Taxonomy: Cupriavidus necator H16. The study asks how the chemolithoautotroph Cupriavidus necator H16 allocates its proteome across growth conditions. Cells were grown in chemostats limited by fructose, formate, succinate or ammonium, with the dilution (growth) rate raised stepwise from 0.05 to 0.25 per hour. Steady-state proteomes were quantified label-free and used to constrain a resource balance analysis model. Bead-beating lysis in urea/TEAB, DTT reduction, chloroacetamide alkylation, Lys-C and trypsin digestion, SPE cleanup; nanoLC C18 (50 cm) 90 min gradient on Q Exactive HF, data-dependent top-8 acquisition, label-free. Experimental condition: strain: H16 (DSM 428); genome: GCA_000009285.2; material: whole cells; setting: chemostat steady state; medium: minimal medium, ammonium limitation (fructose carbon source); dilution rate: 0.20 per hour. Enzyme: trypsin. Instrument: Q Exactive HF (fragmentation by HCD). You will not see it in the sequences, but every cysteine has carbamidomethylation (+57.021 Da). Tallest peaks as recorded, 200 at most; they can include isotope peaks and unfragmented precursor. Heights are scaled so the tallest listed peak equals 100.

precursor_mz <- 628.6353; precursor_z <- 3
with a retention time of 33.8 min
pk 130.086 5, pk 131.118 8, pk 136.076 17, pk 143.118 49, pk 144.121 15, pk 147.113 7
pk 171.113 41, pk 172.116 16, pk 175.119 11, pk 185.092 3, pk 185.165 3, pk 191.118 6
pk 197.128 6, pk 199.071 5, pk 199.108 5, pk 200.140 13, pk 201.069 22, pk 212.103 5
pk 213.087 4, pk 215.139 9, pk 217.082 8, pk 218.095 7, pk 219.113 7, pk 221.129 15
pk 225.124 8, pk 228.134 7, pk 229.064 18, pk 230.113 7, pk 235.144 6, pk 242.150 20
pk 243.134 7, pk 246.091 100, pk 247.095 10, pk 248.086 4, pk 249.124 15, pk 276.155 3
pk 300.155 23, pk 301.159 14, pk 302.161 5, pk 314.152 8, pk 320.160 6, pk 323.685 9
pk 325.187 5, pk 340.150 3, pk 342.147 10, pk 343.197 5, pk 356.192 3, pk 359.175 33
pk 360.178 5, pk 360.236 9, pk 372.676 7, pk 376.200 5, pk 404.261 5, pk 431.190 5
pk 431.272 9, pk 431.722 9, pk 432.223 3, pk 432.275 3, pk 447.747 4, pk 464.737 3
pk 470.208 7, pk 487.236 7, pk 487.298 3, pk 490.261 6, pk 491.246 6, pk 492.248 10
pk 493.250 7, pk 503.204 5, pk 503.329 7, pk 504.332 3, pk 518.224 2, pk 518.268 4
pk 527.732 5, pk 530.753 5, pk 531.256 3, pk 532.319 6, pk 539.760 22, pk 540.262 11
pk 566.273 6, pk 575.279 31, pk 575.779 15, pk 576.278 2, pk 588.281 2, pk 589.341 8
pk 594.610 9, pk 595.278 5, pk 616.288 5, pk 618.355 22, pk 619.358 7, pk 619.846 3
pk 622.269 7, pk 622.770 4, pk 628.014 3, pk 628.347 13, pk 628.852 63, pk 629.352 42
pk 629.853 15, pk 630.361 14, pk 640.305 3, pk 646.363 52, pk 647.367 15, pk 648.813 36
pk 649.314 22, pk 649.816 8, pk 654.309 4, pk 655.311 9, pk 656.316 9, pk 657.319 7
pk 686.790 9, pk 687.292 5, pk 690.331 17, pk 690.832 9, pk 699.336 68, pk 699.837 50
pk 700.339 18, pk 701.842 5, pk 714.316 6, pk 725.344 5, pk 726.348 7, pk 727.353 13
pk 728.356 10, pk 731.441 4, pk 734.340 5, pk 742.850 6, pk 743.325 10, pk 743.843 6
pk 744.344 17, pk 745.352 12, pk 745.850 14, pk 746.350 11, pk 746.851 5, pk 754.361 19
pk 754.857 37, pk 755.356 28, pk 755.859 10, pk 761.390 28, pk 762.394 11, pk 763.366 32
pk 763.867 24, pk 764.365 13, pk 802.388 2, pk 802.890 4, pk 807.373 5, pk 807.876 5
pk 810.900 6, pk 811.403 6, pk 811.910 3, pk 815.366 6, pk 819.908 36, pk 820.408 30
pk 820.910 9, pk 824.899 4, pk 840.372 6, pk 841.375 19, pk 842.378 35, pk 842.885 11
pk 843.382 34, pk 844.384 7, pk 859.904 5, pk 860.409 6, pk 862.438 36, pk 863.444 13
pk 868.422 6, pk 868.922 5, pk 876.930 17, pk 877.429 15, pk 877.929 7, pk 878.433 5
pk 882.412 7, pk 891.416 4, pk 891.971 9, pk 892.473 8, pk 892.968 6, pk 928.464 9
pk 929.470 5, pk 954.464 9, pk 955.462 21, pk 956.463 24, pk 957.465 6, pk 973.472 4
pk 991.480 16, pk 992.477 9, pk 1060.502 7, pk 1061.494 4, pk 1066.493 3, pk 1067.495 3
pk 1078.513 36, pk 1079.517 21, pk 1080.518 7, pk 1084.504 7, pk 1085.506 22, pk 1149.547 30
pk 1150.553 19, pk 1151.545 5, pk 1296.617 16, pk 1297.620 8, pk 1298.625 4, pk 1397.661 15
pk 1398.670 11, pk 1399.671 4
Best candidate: MNLQTFASETDGGTAGRK - almost certain
Modified residues: none
Calculated mass: 1882.8843 Da
Cleavages seen: 16 of 17
Protein: Peptidyl-prolyl cis-trans isomerase (H16_A3032, Q0K7B4)
Protein's organism: Cupriavidus necator
Peak assignments: 130.086 [y1-NH3], 147.113 [y1], 191.118 [int FA-CO], 199.071 [int SE-H2O], 200.140 [int NL-CO], 212.103 [int QT-H2O], 217.082 [int SE], 218.095 [a2], 219.113 [int FA], 221.129 [int TF-CO], 228.134 [int NL], 229.064 [b2-NH3], 230.113 [int QT], 242.150 [int LQ], 246.091 [b2], 247.095 [b2 isotope], 249.124 [int TF], 320.160 [int TFA], 323.685 [y7 2+], 325.187 [int LQT-H2O], 342.147 [b3-NH3], 343.197 [int LQT], 356.192 [int NLQ], 359.175 [b3], 360.178 [b3 isotope], 360.236 [y3], 431.272 [y4], 431.722 [y9 2+], 432.223 [y9 2+ isotope], 432.275 [y4 isotope], 470.208 [b4-NH3], 487.236 [b4], 530.753 [y11-H2O 2+], 531.256 [y11-H2O 2+ isotope], 532.319 [y5], 539.760 [y11 2+], 540.262 [y11 2+ isotope], 566.273 [y12-H2O 2+], 575.279 [y12 2+], 575.779 [y12 2+ isotope], 576.278 [y12 2+ 2nd isotope], 588.281 [b5], 589.341 [y6], 640.305 [y13-NH3 2+], 646.363 [y7], 647.367 [y7 isotope], 648.813 [y13 2+], 649.314 [y13 2+ isotope], 649.816 [y13 2+ 2nd isotope], 690.331 [y14-H2O 2+], 690.832 [y14-H2O 2+ isotope], 699.336 [y14 2+], 699.837 [y14 2+ isotope], 700.339 [y14 2+ 2nd isotope], 754.361 [y15-H2O 2+], 754.857 [y15-NH3 2+], 755.356 [y15-NH3 2+ isotope], 755.859 [y15-NH3 2+ 2nd isotope], 761.390 [y8], 762.394 [y8 isotope], 763.366 [y15 2+], 763.867 [y15 2+ isotope], 764.365 [y15 2+ 2nd isotope], 810.900 [y16-H2O 2+], 811.403 [y16-H2O 2+ isotope], 811.910 [y16-H2O 2+ 2nd isotope], 819.908 [y16 2+], 820.408 [y16 2+ isotope], 820.910 [y16 2+ 2nd isotope], 862.438 [y9], 863.444 [y9 isotope], 868.422 [y17-NH3 2+], 868.922 [y17-NH3 2+ isotope], 876.930 [y17 2+], 877.429 [y17 2+ isotope], 877.929 [y17 2+ 2nd isotope], 878.433 [y17 2+ 3rd isotope], 973.472 [y10-H2O], 991.480 [y10], 992.477 [y10 isotope], 1060.502 [y11-H2O], 1078.513 [y11], 1079.517 [y11 isotope], 1080.518 [y11 2nd isotope], 1149.547 [y12], 1150.553 [y12 isotope], 1296.617 [y13], 1297.620 [y13 isotope], 1298.625 [y13 2nd isotope], 1397.661 [y14], 1398.670 [y14 isotope], 1399.671 [y14 2nd isotope]
Likely interfering peptide: CRADLQLAVIEGDQQTSHDAER (4+, m/z 628.80): 175.119 [y1], 503.204 [b4], 616.288 [b5], 714.316 [y6], 744.344 [b6], 815.366 [y7], 928.464 [b8]